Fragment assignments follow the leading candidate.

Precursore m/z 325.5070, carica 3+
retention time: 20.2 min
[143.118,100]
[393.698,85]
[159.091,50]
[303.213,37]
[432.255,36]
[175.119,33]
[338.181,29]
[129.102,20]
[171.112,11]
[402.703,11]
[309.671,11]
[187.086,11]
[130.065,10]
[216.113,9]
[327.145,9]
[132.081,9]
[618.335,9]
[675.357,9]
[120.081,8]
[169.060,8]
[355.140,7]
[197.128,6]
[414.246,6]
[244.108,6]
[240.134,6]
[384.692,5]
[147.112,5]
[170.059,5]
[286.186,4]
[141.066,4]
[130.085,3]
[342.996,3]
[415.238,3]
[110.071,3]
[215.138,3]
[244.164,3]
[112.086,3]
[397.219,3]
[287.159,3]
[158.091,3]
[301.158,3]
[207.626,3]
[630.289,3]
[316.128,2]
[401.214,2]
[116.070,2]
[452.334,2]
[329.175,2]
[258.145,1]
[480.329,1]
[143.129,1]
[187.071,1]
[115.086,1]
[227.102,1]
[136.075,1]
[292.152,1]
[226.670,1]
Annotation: y1 at 175.12; y2 at 303.21; y3 at 432.26; y4 at 618.34; y4(2+) at 309.67; y5 at 675.36; y5(2+) at 338.18; y6(2+) at 402.70; b2 at 171.11; y1-17 at 158.09; y2-17 at 286.19; y3-18 at 414.25; y3-18(2+) at 207.63; y4-17(2+) at 301.16; y5-18(2+) at 329.18; y6-18(2+) at 393.70; a2 at 143.12; int(EG-18) at 169.06; int(EG) at 187.07; int(GW-28) at 216.11; int(EK-18) at 240.13; int(GW) at 244.11; int(EK) at 258.15; int(WE) at 316.13; imm(R-17) at 112.09; imm(W) at 159.09
Potential peptides:
1. GLEGWEKR (almost certain, 99%)
PTMs: none; Chemical formula: C43H67N13O13; Precursor error: +1.1 ppm; Share of listed intensity explained: 77%; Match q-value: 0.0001; Protein: Adenylosuccinate synthetase isozyme 2 (ADSS2, P30520); Species: Homo sapiens

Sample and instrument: The sample was sourced from Homo sapiens. Conditions of this sample: strain: LN308 glioblastoma cell line; material: conditioned medium (secretome); medium: serum-free DMEM; extract: ethanol-precipitated proteins, tryptic digest. The proteins had been digested by trypsin. Mass spectrometer Q Exactive, fragmentation HCD.